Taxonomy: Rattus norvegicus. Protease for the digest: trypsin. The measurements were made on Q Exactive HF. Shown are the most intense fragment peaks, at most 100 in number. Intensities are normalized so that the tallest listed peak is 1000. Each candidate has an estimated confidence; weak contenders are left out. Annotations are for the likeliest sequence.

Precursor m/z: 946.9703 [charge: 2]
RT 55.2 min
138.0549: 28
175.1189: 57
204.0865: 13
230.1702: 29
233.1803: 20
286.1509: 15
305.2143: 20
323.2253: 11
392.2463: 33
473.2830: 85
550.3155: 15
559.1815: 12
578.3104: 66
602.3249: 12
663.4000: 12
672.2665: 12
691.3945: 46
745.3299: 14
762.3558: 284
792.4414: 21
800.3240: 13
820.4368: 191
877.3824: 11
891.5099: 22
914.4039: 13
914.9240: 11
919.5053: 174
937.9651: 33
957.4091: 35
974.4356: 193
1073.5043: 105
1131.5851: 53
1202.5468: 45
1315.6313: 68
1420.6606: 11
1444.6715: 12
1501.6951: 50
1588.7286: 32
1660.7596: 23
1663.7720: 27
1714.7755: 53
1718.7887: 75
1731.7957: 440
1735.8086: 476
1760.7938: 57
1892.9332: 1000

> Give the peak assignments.
- 175.1189: y1+ +R
- 473.2830: y4+ +GLQ
- 602.3249: y5+ +E
- 762.3558: y6+ +C[Carbamidomethyl]
- 877.3824: y7+ +D
- 974.4356: y8+ +P
- 1073.5043: y9+ +V
- 1202.5468: y10+ +E
- 1315.6313: y11+ +L
- 1444.6715: y12+ +E
- 1501.6951: y13+ +G
- 392.2463: b1+ +[TMTpro]-S
- 578.3104: b3+ +GE
- 691.3945: b4+ +L
- 820.4368: b5+ +E
- 919.5053: b6+ +V
- 1131.5851: b8+ +PD
- 1420.6606: b10+ +C[Carbamidomethyl]E
- 286.1509: y2-NH3+
- 745.3299: y6-NH3+
- 957.4091: y8-NH3+
- 550.3155: a3+
- 663.4000: a4+
- 792.4414: a5+
- 891.5099: a6+
- 937.9651: prec-H2O++
- 1892.9332: prec+
- 559.1815: internal-PDC[Carbamidomethyl]EG
- 672.2665: internal-PDC[Carbamidomethyl]EGL
- 305.2143: intact tag

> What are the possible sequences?
[TMTpro]-SGELEVPDC[Carbamidomethyl]EGLQR 0.99

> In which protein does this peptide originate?
Protein spinster homolog 1 (Spns1, Q2YDU8), residues 36 to 49 (not unique: other genes encoding it, 1).

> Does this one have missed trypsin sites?
Zero.

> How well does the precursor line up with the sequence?
The calculated m/z comes out at 946.9708, for an error of -0.5 ppm.

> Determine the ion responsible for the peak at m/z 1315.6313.
The peak at m/z 1315.6313 is assigned to y11+, which represents the last 11 residues (LEVPDCEGLQR), charge 1+.